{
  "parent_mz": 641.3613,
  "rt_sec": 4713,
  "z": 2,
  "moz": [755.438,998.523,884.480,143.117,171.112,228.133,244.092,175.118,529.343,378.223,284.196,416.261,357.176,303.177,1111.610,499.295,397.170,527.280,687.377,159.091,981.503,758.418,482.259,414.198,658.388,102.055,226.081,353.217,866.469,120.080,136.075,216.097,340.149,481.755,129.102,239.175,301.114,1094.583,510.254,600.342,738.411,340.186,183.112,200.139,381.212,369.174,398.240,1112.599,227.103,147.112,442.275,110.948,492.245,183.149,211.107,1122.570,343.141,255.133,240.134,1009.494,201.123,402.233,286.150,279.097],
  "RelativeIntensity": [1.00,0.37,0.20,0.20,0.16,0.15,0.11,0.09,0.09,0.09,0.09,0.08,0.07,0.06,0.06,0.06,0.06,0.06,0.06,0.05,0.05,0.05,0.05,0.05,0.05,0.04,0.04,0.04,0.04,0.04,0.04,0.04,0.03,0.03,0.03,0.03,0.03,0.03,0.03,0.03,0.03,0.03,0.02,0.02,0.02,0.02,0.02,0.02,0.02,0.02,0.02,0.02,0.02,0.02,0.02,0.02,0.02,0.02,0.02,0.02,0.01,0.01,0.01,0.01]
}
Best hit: GLLNEPELLQR, very strong, 99%
Molecular formula: C56H96N16O18
Intensity explained: 76%
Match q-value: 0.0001
Source protein: 3-dehydroquinate synthase (AXG93_4324s1570, A0A176W020)
Position in protein: 123-133
Residues whose order the peaks leave open: G1-L2
Annotated peaks: 175.118 (y1 +R), 303.177 (y2 +Q), 416.261 (y3 +L), 529.343 (y4 +L), 658.388 (y5 +E), 755.438 (y6 +P), 378.223 (y6^2), 884.480 (y7 +E), 998.523 (y8 +N), 1111.610 (y9 +L), 171.112 (b2 +GL), 284.196 (b3 +L), 398.240 (b4 +N), 527.280 (b5 +E), 286.150 (y2-17), 738.411 (y6-17), 981.503 (y8-17), 1094.583 (y9-17), 381.212 (b4-17), 510.254 (b5-17), 143.117 (a2), 200.139 (int. LN-28), 216.097 (int. NE-28), 226.081 (int. NE-18), 227.103 (int. EP), 228.133 (int. LN), 244.092 (int. NE), 340.186 (int. PEL), 357.176 (int. LNE), 102.055 (immonium E)

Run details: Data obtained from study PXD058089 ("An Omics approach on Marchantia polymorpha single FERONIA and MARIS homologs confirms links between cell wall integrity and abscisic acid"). In terms of species, the sample is from Marchantia polymorpha. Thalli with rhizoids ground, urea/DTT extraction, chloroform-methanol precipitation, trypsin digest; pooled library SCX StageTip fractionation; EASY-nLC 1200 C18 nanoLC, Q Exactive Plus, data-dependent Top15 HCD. The protein sample was treated with trypsin for digestion. Fragmentation was carried out by HCD, with Q Exactive Plus as the instrument.